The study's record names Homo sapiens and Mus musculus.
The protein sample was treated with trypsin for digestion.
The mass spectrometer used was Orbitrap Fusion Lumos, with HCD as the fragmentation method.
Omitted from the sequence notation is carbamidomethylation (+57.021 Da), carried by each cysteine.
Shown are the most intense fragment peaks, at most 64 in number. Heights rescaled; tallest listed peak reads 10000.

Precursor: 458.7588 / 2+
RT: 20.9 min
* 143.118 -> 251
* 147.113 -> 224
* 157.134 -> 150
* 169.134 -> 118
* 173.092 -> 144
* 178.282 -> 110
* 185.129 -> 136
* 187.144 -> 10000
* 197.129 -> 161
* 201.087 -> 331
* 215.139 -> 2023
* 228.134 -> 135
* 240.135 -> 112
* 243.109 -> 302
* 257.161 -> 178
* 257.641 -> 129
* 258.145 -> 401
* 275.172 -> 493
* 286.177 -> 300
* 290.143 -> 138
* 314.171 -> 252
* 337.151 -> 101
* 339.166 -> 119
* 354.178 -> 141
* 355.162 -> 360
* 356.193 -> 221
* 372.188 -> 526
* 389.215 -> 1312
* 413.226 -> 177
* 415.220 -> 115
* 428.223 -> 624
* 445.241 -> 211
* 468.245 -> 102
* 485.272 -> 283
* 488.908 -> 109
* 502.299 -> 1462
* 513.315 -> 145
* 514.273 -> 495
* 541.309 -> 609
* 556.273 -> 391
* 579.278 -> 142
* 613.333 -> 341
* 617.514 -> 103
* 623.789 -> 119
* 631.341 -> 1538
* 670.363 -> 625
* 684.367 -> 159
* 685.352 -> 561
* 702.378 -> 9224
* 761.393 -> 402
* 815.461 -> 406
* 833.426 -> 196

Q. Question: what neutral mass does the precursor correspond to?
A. In daltons, 915.503, from (m/z − 1.00728) × 2.

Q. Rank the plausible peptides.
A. TLAEINQK - near certain, 99%

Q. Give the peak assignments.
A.
y1 147.113
int. LA-CO 157.134
int. AE-CO 173.092
int. LA 185.129
a2 187.144
b2-H2O 197.129
int. AE 201.087
b2 215.139
int. IN 228.134
int. NQ 243.109
y2-H2O 257.161
y2-NH3 258.145
y2 275.172
b3 286.177
int. LAE 314.171
int. INQ 356.193
y3-NH3 372.188
y3 389.215
b4 415.220
y4-NH3 485.272
y4 502.299
y5-H2O 613.333
y5 631.341
y6-H2O 684.367
y6-NH3 685.352
y6 702.378
y7 815.461

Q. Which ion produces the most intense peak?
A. m/z 187.144 represents a2, namely the first 2 residues (TL), charge 1+, minus CO.

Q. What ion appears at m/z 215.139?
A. The peak at m/z 215.139 is b2: the first 2 residues (TL), charge 1+.

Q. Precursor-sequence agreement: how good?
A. Expected m/z 458.7585; deviation +0.5 ppm.